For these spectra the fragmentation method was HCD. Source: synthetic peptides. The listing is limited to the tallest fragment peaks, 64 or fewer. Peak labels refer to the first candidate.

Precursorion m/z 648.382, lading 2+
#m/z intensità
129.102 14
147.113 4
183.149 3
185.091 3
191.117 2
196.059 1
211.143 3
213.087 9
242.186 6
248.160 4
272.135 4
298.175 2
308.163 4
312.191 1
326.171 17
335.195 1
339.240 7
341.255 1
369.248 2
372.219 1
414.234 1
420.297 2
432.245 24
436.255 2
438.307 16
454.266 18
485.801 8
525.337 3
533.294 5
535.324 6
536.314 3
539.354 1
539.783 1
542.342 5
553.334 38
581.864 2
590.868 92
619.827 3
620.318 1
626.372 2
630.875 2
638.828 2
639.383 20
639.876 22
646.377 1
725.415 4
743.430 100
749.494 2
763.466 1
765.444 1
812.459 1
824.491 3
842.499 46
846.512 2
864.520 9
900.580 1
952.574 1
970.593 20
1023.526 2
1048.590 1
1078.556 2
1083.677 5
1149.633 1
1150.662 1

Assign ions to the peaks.
  147.11 y1 +K
  248.16 y2 +T
  335.20 y3 +S
  432.25 y4 +P
  533.29 y5 +T
  646.38 y6 +L
  743.43 y7 +P
  372.22 y7²⁺
  842.50 y8 +V
  970.59 y9 +K
  485.80 y9²⁺
  1083.68 y10 +L
  542.34 y10²⁺
  590.87 y11²⁺ +P
  213.09 b2 +DP
  326.17 b3 +L
  454.27 b4 +K
  553.33 b5 +V
  763.47 b7 +PL
  864.52 b8 +T
  129.10 y1-H2O
  414.23 y4-H2O
  725.42 y7-H2O
  824.49 y8-H2O
  952.57 y9-H2O
  581.86 y11-H2O²⁺
  308.16 b3-H2O
  436.26 b4-H2O
  535.32 b5-H2O
  846.51 b8-H2O
  185.09 a2
  298.18 a3
  525.34 a5
  639.38 precursor-H2O²⁺
  183.15 internal PL-CO
  211.14 internal PL
  242.19 internal LK
  312.19 internal PLT
  339.24 internal PLK
  341.26 internal LKV
  438.31 internal PLKV

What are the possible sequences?
DPLKVPLTPSTK - 99%

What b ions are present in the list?
b2, b3, b4, b5, b7 and b8.

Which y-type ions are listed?
y1, y2, y3, y4, y5, y6, y7, y8, y9, y10 and y11.